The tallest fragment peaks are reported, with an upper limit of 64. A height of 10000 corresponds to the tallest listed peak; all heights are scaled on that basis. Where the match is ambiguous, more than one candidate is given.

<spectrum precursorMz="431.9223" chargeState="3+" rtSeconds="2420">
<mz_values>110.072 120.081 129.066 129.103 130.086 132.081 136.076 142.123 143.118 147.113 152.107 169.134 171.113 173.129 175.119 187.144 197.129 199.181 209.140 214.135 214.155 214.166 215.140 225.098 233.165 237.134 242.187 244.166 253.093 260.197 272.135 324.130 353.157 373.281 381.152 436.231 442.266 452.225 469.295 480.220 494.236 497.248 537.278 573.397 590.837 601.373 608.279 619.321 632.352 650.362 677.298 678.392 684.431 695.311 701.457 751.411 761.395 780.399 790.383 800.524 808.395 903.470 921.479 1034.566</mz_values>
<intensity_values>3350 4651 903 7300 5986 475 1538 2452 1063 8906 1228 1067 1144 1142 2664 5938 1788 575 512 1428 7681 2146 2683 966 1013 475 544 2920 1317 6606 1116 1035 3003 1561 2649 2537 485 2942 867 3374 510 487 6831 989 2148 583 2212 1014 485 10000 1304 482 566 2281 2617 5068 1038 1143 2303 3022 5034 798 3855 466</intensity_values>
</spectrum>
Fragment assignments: 110.072 [H immonium]; 129.066 [internal GA]; 129.103 [y1-H2O]; 130.086 [y1-NH3]; 143.118 [a2]; 147.113 [y1]; 171.113 [b2]; 187.144 [y3++]; 209.140 [internal HV-CO]; 214.155 [a3]; 225.098 [internal DH-CO]; 237.134 [internal HV]; 242.187 [y2-H2O]; 253.093 [internal DH]; 260.197 [y2]; 324.130 [internal ADH]; 373.281 [y3]; 381.152 [internal GADH]; 442.266 [internal QSLL]; 452.225 [internal HVQS]; 469.295 [y8++]; 480.220 [internal DHVQ]; 494.236 [b5]; 573.397 [y5]; 590.837 [y11++]; 684.431 [y6-NH3]; 701.457 [y6]; 780.399 [a8]; 790.383 [b8-H2O]; 800.524 [y7]; 808.395 [b8]; 903.470 [b9-H2O]; 921.479 [b9]; 1034.566 [b10]
Call: IGADHVQSLLLK
Probability correct: 99%
Elemental formula: C58H100N16O17; Precursor error: -0.1 ppm; Share of listed intensity explained: 57%; Residues the ladder does not order: A3-D4
Likely interfering peptide: LTLTFNR (2+), giving 175.119 [y1]; 215.140 [b2]; 436.231 [y3]; 537.278 [y4]; 650.362 [y5]; 751.411 [y6]

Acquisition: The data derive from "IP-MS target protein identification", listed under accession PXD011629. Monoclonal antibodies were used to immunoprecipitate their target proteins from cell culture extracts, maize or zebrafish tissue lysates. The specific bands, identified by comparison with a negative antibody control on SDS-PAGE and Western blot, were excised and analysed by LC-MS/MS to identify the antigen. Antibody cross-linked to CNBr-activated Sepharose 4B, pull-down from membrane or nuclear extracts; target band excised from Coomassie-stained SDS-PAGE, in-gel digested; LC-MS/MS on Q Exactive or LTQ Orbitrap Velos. Sample details: material: SDS-PAGE gel band of immunoprecipitate; treatment: immunoprecipitation with monoclonal antibody; extract: antibody pull-down, in-gel digest. The digesting enzyme was trypsin. Tandem mass spectra were obtained by HCD.